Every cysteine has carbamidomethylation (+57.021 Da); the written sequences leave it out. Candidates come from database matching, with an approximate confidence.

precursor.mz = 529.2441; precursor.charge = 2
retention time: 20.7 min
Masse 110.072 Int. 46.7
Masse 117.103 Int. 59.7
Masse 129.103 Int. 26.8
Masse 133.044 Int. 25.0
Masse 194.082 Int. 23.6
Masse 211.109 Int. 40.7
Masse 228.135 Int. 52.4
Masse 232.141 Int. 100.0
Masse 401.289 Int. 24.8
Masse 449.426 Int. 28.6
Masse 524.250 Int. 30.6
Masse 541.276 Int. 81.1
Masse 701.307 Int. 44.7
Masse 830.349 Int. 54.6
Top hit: VQECPPDGR
Est. probability: 0.99
Elemental formula: C42H68N14O16S; Monoisotopic mass: 1056.4658 Da; Explained intensity: 67%; Bond coverage: 4 of 8; Protein: ADAMTS like 2 (ADAMTSL2, F6TEW7); Species: Equus caballus; Observed mass: 1056.474 Da; Order taken from the database: V1-Q2, P5-D7, G8-R9
Identified fragments:
C(cam) immonium	133.044
b2-NH3	211.109
b2	228.135
y2	232.141
y5-NH3	524.250
y5	541.276
y6	701.307
y7	830.349

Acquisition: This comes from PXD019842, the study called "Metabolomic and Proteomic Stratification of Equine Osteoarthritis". Organism: Equus caballus. Synovial fluid from horses with varying osteoarthritis severity was analysed by label-free proteomics, both native and after ProteoMiner depletion. The study aims to find protein markers that stratify osteoarthritis severity. Experimental condition: material: synovial fluid; extract: ProteoMiner depleted. Enzymatic digestion was performed using trypsin. Instrument of acquisition: Q Exactive.